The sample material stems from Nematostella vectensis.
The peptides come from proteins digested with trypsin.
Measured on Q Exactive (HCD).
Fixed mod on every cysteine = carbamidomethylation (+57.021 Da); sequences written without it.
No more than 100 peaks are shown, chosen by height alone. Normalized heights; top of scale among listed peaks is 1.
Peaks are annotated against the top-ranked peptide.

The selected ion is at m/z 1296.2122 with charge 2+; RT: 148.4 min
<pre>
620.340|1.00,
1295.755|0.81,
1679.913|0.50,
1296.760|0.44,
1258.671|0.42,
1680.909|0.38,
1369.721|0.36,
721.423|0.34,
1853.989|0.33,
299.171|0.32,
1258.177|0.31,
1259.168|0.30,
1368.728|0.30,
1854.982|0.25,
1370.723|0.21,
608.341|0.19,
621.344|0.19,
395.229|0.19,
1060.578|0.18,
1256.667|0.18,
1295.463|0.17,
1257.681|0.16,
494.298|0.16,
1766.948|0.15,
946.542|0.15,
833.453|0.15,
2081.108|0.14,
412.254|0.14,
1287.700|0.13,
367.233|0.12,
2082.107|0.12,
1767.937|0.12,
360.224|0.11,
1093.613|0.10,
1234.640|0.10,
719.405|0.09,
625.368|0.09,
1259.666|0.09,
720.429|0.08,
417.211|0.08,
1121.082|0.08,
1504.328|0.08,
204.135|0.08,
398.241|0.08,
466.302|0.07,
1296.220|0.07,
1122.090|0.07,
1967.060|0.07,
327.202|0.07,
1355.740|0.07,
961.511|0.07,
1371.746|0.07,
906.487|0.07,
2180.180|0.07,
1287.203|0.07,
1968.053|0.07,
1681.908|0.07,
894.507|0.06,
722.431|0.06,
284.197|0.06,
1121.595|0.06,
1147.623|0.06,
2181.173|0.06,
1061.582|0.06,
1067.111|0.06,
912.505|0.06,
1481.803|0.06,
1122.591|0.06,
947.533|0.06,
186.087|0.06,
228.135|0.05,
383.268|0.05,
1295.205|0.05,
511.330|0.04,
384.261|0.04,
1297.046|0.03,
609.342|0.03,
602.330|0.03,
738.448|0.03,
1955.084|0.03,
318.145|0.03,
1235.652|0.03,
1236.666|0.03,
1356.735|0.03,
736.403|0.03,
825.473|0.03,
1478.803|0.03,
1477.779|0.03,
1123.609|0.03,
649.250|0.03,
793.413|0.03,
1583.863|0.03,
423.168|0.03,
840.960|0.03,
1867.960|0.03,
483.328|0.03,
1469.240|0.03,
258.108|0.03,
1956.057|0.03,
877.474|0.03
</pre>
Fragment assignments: 620.340 y6, 1679.913 y16, 1680.909 y16 M+1, 721.423 b7-NH3, 1853.989 y18, 299.171 b3, 1854.982 y18 M+1, 608.341 b6-NH3, 621.344 y6 M+1, 395.229 b4-NH3, 1256.667 y11, 1257.681 y11 M+1, 494.298 b5-NH3, 1766.948 y17, 946.542 y9, 833.453 y8, 2081.108 y20, 412.254 b4, 1287.700 prec-NH3++, 2082.107 y20 M+1, 360.224 y4, 1093.613 y10, 719.405 y7, 625.368 b6, 720.429 b7-H2O, 417.211 int(VPYG), 204.135 y2, 1296.220 prec++, 1967.060 y19, 327.202 int(IVN), 1355.740 y12, 2180.180 y21, 1287.203 prec-H2O++, 1968.053 y19 M+1, 1681.908 y16 M+2, 894.507 b9-H2O, 722.431 b7-NH3 M+1, 284.197 int(GLI), 2181.173 y21 M+1, 912.505 b9, 1481.803 b15-NH3, 186.087 b2, 228.135 int(NI), 383.268 int(GLIV), 511.330 b5, 384.261 a4, 609.342 b6-NH3 M+1, 738.448 b7, 1955.084 b19-NH3, 318.145 int(PYG), 1356.735 y12 M+1, 825.473 b8, 1123.609 b12, 483.328 a5
Likeliest peptide: QGLIVNISSPGGLVYFLNVPYGVGK
Confidence: almost certain
Modified residues: none; Elemental formula: C122H191N29O33; Theoretical neutral mass: 2590.4159 Da; Precursor mass error: -2.3 ppm; Matched intensity: 57%; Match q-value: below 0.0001; From protein: Dehydrogenase/reductase SDR family member 1 (NEMVEDRAFT_v1g172704, A7SP30); Protein positions: 146-170; Organism: Nematostella vectensis; Order taken from the database: Q1-G2, P10-G12, P20-Y21, G22-V23, G24-K25